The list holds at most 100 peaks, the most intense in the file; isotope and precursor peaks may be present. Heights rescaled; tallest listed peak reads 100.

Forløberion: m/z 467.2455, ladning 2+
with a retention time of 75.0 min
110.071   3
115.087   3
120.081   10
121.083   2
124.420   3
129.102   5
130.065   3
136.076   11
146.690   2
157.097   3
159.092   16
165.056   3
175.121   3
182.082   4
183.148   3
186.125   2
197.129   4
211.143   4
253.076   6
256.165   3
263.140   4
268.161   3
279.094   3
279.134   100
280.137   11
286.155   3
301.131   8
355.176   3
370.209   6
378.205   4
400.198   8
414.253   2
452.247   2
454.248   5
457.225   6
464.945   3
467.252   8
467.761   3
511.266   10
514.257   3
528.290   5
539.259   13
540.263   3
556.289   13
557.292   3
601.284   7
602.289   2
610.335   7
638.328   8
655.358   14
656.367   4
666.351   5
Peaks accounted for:
m/z 182.082: y1
m/z 279.134: y2
m/z 378.205: y3
m/z 157.097: b2
m/z 256.165: b3
m/z 556.289: b5
m/z 655.358: b6
m/z 539.259: b5-NH3
m/z 638.328: b6-NH3
m/z 129.102: a2
m/z 528.290: a5
m/z 197.129: int VP
m/z 286.155: int VW
m/z 301.131: int WN
m/z 400.198: int VWN
m/z 136.076: Imm-Y
m/z 159.092: Imm-W
m/z 280.137: y2 M+1
m/z 540.263: b5-NH3 M+1
m/z 557.292: b5 M+1
m/z 656.367: b6 M+1
Peptide: VGVWNVPY, 98%
Mods: none | Elemental formula: C46H64N10O11 | Monoisotopic mass: 932.4756 Da | Mass error: +0.9 ppm | Explained intensity: 65% | Backbone bonds with an ion: 5 of 7 | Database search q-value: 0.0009 | Measured neutral mass: 932.476 Da | Order not fixed by the main ion series: V1-G2, W4-N5

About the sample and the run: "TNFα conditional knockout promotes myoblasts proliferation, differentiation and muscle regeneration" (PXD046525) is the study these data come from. Organism(s): Mus musculus. Recorded for this sample: material: primary myoblasts; genotype: floxed control (Tnf flox); time: 2 days differentiation; extract: cytoplasmic protein fraction. Proteins were subjected to digestion with trypsin. Fragmentation: HCD; instrument: Orbitrap Exploris 480.